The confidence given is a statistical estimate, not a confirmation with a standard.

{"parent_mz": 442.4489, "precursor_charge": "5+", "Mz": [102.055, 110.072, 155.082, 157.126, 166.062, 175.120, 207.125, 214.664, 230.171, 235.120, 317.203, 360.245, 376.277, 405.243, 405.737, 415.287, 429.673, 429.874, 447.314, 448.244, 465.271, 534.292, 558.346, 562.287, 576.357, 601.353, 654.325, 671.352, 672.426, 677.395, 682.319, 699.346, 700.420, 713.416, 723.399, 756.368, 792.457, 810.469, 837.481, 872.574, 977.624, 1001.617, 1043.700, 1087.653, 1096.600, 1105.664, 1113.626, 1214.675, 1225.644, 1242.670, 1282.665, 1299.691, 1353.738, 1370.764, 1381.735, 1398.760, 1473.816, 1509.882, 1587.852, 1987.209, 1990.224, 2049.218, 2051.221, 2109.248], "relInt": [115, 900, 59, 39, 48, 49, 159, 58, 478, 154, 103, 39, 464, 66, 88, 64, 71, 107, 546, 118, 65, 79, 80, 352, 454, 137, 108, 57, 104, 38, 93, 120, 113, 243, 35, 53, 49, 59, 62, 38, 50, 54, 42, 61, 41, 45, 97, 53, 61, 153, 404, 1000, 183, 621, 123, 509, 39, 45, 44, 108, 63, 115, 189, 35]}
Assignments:
102.055 → imm. E
110.072 → imm. H
207.125 → PH-CO internal
230.171 → whole tag
235.120 → PH internal
317.203 → b1
376.277 → y1
405.737 → y5++
415.287 → GK[+229.1629] internal
447.314 → y2
448.244 → b2
534.292 → a3
558.346 → y3-H2O
562.287 → b3
576.357 → y3
601.353 → GK[+229.1629]EG internal
671.352 → a4
682.319 → b4-NH3
699.346 → b4
713.416 → y4
756.368 → b5
792.457 → y5-H2O
810.469 → y5
1096.600 → b6-NH3
1113.626 → b6
1214.675 → a7
1225.644 → b7-NH3
1242.670 → b7
1282.665 → b8-NH3
1299.691 → b8
1370.764 → a9
1381.735 → b9-NH3
1398.760 → b9
1509.882 → y10
Shortlist: {"[+229.1629]-SMNHGK[+229.1629]EGVPHEAK[+229.1629]": 0.99}
Formula: C87[13C]12H161N24[15N]3O27S
Calculated monoisotopic mass: 2207.2090 Da
Precursor mass error: -0.4 ppm
Bond coverage: 13 of 13
Protein: Zinc finger FYVE domain-containing protein 1 (ZFYVE1, Q9HBF4)
Location: 443-456
Species: Homo sapiens

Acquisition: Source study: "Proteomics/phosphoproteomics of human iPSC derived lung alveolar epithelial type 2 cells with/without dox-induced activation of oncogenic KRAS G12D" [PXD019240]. Organism: Homo sapiens. Experimental condition: strain: iPSC line with NKX2-1 GFP and SFTPC tdTomato reporters; material: iPSC-derived alveolar epithelial type 2 cells; genotype: doxycycline-inducible KRAS G12D in AAVS1; extract: whole proteome; tmt mix: doxycycline vs vehicle. Digestion enzyme: trypsin. Tandem mass spectra were obtained on Q Exactive HF-X. Where isotope peaks gave a fragment's charge, it was converted to its singly charged m/z.